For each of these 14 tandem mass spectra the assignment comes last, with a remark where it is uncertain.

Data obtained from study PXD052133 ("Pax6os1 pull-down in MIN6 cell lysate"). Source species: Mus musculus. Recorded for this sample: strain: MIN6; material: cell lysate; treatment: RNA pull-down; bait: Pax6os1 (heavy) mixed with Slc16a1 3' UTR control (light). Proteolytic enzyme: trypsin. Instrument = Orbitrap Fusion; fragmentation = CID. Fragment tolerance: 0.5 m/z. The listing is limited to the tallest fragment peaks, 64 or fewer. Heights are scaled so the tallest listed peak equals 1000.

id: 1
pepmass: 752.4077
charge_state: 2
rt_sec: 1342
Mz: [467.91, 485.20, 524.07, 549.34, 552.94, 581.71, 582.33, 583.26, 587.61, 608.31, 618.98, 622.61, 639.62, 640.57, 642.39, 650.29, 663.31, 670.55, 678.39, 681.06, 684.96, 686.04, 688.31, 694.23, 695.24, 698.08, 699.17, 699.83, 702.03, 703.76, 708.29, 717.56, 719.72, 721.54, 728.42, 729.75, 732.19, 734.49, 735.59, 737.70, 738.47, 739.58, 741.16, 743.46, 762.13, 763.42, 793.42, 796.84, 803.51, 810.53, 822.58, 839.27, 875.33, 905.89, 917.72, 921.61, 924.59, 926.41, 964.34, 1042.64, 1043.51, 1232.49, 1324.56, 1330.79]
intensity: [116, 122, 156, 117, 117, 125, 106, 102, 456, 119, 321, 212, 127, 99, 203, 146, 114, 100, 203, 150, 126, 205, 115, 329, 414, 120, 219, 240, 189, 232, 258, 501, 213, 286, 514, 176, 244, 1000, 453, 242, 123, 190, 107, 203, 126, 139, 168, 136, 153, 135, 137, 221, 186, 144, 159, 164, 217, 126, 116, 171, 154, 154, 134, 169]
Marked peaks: none
Putative IDs: no confident match
Observed mass: 1502.801 Da

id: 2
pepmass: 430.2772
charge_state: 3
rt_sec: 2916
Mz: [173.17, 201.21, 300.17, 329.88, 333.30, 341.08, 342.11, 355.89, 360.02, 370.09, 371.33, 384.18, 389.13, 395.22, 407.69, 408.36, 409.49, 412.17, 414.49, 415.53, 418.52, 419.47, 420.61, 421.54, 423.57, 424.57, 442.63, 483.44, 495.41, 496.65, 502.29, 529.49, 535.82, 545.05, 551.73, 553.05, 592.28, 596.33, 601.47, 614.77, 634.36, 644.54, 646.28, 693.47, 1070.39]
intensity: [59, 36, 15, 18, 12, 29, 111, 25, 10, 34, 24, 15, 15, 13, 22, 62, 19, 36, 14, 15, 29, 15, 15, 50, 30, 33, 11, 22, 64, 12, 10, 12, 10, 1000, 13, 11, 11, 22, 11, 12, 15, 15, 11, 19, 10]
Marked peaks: 483.44 y4, 596.33 y5 +L, 545.05 y10²⁺, 201.21 b2 +SL, 173.17 a2, 424.57 precursor-H2O³⁺
Putative IDs:
1. SLVSK[Label:13C(6)15N(2)]GILVQTK[Label:13C(6)15N(2)] [high, 99%]
Elemental formula: C45[13C]12H105N11[15N]4O17; Observed mass: 1287.810 Da

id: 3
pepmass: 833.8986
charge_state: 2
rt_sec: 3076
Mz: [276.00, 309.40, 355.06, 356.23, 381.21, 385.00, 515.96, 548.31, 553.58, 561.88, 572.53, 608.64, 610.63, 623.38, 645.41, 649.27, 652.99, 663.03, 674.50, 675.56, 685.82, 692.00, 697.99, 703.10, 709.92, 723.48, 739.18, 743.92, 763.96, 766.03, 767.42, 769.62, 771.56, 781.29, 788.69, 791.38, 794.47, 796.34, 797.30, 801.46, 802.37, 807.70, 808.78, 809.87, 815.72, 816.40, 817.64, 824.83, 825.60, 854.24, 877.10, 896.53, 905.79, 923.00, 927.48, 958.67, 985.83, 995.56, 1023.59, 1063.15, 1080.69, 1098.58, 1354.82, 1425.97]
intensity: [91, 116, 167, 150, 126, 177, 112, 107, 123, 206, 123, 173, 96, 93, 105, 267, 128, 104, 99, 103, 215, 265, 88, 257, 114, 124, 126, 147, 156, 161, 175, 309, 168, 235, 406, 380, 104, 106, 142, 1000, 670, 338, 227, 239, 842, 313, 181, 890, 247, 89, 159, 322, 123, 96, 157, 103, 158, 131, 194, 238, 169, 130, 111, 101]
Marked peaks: 385.00 y3 +EAR[Label:13C(6)15N(4)], 781.29 y7, 896.53 y8 +D, 995.56 y9 +V, 769.62 y15²⁺, 771.56 b8, 1023.59 b10 +DH, 1080.69 b11 +G, 824.83 precursor-H2O²⁺
Putative IDs:
1. EALLSSAVDHGSDEAR[Label:13C(6)15N(4)] [low, 40%]
2. something else [low, 60%]
Observed mass: 1665.783 Da

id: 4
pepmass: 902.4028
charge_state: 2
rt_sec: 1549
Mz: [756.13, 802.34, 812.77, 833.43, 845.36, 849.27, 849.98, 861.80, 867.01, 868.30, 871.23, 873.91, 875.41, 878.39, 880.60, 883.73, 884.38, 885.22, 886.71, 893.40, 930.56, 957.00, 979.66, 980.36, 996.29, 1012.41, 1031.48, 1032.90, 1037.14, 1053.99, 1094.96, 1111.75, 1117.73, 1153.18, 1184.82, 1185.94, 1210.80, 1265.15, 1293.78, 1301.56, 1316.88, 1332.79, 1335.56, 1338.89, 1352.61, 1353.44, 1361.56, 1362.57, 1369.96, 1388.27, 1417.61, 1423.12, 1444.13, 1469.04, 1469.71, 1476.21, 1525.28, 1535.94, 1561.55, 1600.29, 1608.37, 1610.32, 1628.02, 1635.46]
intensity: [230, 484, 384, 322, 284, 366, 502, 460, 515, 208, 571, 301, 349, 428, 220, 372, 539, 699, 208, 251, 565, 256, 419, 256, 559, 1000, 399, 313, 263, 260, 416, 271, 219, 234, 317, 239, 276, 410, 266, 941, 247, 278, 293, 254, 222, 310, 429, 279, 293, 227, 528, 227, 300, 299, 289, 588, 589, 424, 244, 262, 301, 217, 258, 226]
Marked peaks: 930.56 y9, 1031.48 y10 +T, 1361.56 y14, 802.34 y16²⁺ +LE, 1332.79 b14, 893.40 precursor-H2O²⁺, 1362.57 y14 M+1
Putative IDs:
1. TVLESGGETGDGDNDTTK[Label:13C(6)15N(2)] [medium, 80%]
2. something else [very low, 20%]
Observed mass: 1802.791 Da

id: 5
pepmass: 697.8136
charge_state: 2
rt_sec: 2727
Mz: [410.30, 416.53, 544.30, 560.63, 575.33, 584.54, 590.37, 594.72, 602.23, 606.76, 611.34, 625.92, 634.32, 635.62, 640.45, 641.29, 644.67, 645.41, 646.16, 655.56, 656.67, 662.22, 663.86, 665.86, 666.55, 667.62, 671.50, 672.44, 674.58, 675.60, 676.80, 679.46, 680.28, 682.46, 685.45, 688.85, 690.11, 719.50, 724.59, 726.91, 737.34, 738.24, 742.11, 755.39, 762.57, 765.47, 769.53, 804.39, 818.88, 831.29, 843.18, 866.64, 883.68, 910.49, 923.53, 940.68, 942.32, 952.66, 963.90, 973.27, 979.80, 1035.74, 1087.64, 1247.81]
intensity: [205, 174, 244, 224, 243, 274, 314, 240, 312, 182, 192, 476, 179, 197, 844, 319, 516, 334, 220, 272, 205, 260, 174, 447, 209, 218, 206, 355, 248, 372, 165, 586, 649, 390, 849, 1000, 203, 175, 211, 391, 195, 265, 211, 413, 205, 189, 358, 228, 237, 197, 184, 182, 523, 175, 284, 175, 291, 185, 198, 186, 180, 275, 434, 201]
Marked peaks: 640.45 y5, 769.53 y6 +E, 883.68 y7 +N, 1087.64 y9 +GF, 625.92 y10²⁺ +Y, 755.39 b7, 737.34 b7-H2O, 688.85 precursor-H2O²⁺, 641.29 y5 M+1
Putative IDs:
1. SGYGFNEPEQTR[Label:13C(6)15N(4)] [low, 60%]
2. something else [low, 40%]
Observed mass: 1393.613 Da

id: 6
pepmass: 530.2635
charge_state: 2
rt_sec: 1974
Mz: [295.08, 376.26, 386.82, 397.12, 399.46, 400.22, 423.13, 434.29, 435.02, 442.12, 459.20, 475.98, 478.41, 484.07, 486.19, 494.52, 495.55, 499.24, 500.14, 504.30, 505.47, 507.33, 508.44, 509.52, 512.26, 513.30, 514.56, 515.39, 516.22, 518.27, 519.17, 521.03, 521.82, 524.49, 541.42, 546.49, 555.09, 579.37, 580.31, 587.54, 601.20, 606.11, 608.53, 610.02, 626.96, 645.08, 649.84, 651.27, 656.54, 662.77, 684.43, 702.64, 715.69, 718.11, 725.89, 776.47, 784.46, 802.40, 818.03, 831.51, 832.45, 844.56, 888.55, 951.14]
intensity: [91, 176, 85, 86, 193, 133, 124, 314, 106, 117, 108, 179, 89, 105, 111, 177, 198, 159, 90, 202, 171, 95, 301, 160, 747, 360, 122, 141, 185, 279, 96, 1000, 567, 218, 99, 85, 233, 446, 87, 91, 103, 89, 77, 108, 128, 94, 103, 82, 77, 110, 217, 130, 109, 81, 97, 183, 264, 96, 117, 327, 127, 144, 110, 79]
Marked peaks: none
Putative IDs: none found
Observed mass: 1058.512 Da

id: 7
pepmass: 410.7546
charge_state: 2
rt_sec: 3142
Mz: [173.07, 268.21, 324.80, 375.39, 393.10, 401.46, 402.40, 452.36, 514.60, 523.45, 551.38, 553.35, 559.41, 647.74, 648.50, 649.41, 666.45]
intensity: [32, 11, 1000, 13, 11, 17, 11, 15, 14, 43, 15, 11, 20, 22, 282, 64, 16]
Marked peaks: 268.21 y2 +LK[Label:13C(6)15N(2)], 648.50 y6, 324.80 y6²⁺, 173.07 b2 +GD, 553.35 b6
Putative IDs:
1. GDPVAILK[Label:13C(6)15N(2)] [high, 99%]
Elemental formula: C31[13C]6H65N7[15N]2O11; Observed mass: 819.495 Da

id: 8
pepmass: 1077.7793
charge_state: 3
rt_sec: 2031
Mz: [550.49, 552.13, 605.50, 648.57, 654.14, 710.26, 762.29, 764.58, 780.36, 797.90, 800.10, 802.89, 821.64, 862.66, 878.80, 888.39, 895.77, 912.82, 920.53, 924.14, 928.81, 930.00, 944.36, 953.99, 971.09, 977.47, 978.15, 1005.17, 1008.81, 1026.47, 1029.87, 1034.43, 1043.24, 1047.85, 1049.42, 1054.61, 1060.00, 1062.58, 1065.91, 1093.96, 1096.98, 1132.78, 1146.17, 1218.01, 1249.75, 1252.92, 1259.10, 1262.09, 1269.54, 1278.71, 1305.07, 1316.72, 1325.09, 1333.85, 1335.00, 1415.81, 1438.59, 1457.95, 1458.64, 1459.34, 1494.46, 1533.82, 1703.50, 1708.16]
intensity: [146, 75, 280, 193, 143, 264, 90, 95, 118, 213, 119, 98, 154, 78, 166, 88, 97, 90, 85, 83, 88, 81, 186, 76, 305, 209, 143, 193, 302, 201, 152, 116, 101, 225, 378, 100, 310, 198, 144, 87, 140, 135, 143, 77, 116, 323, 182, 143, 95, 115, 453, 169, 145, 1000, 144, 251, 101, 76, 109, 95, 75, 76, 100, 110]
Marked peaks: 764.58 y7, 821.64 y8 +G, 878.80 y9 +G, 1457.95 y16, 797.90 y17²⁺ +H, 920.53 y20²⁺ +TGS, 1146.17 y24²⁺, 1218.01 y26²⁺ +GS, 1305.07 y28²⁺ +SS, 1333.85 y29²⁺ +G, 1278.71 b14, 1026.47 b22²⁺, 1252.92 y27-H2O²⁺, 605.50 b7-H2O, 1533.82 b17-NH3
Putative IDs:
1. SGGNSYGSSGSSSYNTGSHGGYGTGSGGSSSYQGK[Label:13C(6)15N(2)] [fairly high, 90%]
Elemental formula: C123[13C]6H187N39[15N]2O57; Observed mass: 3230.316 Da

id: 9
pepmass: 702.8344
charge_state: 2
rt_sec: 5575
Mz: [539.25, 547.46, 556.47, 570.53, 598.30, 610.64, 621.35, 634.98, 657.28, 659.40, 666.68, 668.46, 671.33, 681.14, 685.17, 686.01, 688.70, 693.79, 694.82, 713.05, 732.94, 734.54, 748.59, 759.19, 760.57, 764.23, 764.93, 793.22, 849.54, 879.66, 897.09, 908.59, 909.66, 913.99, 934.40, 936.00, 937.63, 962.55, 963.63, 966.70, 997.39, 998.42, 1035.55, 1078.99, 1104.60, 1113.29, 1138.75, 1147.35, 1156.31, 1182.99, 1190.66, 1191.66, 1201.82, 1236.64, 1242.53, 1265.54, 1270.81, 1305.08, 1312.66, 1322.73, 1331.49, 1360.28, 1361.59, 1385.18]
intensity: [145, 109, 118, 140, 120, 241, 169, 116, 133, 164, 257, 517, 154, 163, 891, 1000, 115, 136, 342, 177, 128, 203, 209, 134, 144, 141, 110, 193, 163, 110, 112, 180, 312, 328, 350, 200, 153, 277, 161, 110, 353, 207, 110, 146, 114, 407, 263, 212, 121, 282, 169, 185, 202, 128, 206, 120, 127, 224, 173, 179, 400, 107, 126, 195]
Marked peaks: 849.54 y7, 962.55 y8 +L, 1190.66 y10 +VE, 556.47 b5, 657.28 b6 +T, 693.79 precursor-H2O²⁺, 963.63 y8 M+1
Putative IDs:
1. DVVELTDDTFDK[Label:13C(6)15N(2)] [very low, 35%]
2. something else [medium, 65%]
Observed mass: 1403.654 Da

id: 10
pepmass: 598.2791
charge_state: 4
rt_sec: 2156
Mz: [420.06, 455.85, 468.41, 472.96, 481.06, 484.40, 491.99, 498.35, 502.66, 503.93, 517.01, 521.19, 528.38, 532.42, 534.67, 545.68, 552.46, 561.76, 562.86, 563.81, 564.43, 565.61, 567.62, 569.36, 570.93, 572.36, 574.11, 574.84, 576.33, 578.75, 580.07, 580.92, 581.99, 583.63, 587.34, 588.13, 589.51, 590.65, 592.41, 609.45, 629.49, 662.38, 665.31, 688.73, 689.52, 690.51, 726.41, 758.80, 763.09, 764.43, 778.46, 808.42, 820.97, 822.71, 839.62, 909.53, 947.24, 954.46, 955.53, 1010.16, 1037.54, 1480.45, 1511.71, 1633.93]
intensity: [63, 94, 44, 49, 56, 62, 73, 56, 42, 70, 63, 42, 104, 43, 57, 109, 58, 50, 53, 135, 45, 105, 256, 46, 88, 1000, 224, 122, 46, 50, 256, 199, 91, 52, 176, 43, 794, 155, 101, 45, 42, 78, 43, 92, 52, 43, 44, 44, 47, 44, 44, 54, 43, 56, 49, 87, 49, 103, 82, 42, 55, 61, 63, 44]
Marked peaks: none
Putative IDs: none found
Observed mass: 2389.087 Da

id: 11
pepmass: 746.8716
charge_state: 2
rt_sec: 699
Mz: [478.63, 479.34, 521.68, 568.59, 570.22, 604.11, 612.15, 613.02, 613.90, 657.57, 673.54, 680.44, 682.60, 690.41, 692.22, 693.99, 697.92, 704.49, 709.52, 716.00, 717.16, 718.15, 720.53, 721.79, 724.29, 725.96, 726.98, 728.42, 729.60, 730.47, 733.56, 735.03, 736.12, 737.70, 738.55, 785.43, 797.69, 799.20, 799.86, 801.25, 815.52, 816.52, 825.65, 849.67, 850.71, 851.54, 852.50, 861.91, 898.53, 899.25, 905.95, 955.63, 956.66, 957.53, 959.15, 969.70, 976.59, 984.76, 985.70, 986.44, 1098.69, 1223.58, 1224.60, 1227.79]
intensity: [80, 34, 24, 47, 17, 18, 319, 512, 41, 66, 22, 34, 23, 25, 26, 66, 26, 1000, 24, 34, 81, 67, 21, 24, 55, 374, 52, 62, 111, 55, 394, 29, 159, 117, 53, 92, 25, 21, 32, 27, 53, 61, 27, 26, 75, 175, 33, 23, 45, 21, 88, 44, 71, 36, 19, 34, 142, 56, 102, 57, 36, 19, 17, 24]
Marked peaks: 570.22 y4, 785.43 y6 +SQ, 898.53 y7 +L, 1098.69 y9 +EA, 690.41 b6-H2O, 737.70 precursor-H2O²⁺
Putative IDs:
1. EK[Label:13C(6)15N(2)]EEALSQEQQR[Label:13C(6)15N(4)] [medium, 80%]
2. something else [very low, 20%]
Observed mass: 1491.729 Da

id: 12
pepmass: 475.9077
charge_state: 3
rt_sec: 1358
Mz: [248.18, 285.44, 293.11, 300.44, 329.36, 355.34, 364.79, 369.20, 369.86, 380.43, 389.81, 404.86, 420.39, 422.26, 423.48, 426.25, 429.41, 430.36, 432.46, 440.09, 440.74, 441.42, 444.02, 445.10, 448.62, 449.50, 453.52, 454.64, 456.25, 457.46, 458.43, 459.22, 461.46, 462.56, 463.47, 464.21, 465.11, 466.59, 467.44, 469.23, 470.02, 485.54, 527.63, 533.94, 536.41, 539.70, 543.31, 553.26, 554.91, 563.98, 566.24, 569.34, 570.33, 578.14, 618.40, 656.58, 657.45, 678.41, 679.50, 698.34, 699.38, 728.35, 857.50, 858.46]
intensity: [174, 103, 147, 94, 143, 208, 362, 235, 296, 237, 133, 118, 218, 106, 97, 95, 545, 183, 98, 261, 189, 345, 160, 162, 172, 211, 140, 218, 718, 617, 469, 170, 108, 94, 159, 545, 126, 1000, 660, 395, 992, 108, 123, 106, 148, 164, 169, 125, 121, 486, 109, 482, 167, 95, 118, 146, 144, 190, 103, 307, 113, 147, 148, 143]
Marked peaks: 355.34 y3 +AEK[Label:13C(6)15N(2)], 456.25 y4 +T, 569.34 y5 +L, 698.34 y6 +E, 563.98 y10²⁺, 728.35 b6, 364.79 b6²⁺, 857.50 b7 +E, 429.41 b7²⁺, 536.41 b9²⁺ +LT, 369.20 a3, 470.02 precursor-H2O³⁺, 570.33 y5 M+1, 699.38 y6 M+1
Putative IDs:
1. YK[Label:13C(6)15N(2)]PESDELTAEK[Label:13C(6)15N(2)] [low, 45%]
2. something else [low, 55%]
Observed mass: 1424.701 Da

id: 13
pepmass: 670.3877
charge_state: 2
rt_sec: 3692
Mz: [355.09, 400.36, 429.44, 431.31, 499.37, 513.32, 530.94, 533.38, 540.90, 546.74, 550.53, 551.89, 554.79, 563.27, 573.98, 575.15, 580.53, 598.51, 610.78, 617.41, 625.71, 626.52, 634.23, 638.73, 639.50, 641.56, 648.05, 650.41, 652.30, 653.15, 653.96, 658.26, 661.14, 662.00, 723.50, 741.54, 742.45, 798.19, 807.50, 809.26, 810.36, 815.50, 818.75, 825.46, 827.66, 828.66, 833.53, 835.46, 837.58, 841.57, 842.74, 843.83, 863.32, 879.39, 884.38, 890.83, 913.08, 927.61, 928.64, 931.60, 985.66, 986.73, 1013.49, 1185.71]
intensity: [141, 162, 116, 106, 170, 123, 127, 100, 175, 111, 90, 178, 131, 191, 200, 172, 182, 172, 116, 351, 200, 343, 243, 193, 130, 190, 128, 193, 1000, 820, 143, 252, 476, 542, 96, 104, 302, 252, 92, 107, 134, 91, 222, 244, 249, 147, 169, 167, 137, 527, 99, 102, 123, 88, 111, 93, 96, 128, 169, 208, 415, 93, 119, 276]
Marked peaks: 513.32 y5, 641.56 y6 +Q, 742.45 y7 +T, 841.57 y8 +V, 400.36 b4, 499.37 b5 +V, 598.51 b6 +V, 827.66 b8 +TQ, 985.66 b10 +GT, 1185.71 b12 +SL, 580.53 b6-H2O, 661.14 precursor-H2O²⁺, 828.66 b8 M+1, 842.74 y8 M+1, 986.73 b10 M+1
Putative IDs:
1. GTIQVVTQGTSLK[Label:13C(6)15N(2)] [high, 99%]
Elemental formula: C51[13C]6H102N14[15N]2O20; Observed mass: 1338.761 Da

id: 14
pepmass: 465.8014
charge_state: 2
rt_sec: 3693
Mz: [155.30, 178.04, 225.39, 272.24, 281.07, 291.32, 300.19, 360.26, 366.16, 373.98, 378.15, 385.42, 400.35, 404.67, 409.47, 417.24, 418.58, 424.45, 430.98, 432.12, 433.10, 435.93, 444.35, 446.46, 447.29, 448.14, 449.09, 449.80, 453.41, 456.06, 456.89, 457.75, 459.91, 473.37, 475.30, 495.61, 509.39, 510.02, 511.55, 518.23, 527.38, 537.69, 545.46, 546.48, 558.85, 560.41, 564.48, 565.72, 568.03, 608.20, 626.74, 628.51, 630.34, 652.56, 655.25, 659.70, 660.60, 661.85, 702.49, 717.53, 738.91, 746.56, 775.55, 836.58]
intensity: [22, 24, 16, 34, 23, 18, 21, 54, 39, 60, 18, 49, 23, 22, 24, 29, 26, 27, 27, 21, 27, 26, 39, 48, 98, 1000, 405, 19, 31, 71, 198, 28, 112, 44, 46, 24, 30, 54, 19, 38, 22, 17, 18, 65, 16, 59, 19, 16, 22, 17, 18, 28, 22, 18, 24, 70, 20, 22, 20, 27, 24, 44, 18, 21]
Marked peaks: none
Putative IDs: unknown
Observed mass: 929.588 Da